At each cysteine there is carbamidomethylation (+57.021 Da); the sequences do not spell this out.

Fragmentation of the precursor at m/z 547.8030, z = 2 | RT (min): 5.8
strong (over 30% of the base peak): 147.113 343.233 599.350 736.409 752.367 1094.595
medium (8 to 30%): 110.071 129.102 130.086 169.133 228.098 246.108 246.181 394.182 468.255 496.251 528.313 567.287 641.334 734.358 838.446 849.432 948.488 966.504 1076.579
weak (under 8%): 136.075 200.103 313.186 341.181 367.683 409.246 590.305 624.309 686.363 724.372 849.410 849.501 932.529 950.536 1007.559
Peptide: KQMNLAYVK, probability 99%
Modified residues: none; Elemental formula: C49H83N13O13S; Precursor mass error: -3.6 ppm; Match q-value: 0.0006
Fragment matches: precursor (1094.595); y1 (147.113); y1-H2O (129.102); b8 (948.488); y1-NH3 (130.086); y7 (838.446); b7 (849.432); y8 (966.504); y2 (246.181); b6 (686.363); immonium Y (136.075); y3 (409.246)

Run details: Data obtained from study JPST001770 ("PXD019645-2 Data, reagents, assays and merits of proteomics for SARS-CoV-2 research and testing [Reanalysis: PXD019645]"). Proteins were cut into peptides with trypsin. Instrument = Orbitrap Fusion Lumos.